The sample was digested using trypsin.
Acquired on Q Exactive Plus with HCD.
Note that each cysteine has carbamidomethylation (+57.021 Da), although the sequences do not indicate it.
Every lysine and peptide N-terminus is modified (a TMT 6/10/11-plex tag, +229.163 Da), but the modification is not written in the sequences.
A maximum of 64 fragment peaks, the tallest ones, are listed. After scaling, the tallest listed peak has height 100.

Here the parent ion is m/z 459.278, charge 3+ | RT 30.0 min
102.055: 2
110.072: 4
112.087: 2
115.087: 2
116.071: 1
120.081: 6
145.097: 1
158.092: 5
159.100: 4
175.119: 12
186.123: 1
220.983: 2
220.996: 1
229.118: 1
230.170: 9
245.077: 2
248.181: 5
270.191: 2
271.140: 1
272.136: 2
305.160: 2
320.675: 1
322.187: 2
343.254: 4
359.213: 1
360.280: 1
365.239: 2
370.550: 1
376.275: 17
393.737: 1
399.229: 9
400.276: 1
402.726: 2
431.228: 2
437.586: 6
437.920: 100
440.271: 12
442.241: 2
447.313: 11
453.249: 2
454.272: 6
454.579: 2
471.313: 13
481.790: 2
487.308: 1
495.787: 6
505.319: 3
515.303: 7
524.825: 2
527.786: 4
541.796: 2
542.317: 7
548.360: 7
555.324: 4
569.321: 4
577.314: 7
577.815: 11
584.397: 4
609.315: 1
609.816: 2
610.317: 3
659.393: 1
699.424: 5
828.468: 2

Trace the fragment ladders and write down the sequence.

Neutral precursor mass: 1374.812 Da, from m/z 459.278 at charge 3+.

y-ion series, C-terminus onward, starting at 19.018 (water plus a proton):
y1 376.275: +357.257 = K(+229.16)
y2 447.313: +71.038 = A
y3 548.360: +101.047 = T
From the last y ion up to MH+: 827.46 = a gap, left open

Beginning at a proton (1.007), read the b ions from the N-terminus:
b1 343.254: +342.247 = L/I with the terminal +229.16
b2 471.313: +128.059 = Q
b3 584.397: +113.084 = L/I
b4 699.424: +115.027 = D
b5 828.468: +129.044 = E
Subtracting water and the last b ion from MH+: 529.34 = a gap, left open

Calculated mass 1374.812 Da; matched peptide LQIDETAK. Telling L from I takes more than these masses.

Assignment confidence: 99%
Fragment annotation: [(102.055, "imm. E"), (230.170, "tag ion"), (343.254, "b1+"), (376.275, "y1+"), (447.313, "y2+"), (471.313, "b2+"), (548.360, "y3+"), (584.397, "b3+"), (659.393, "y4-H2O+"), (699.424, "b4+"), (828.468, "b5+")]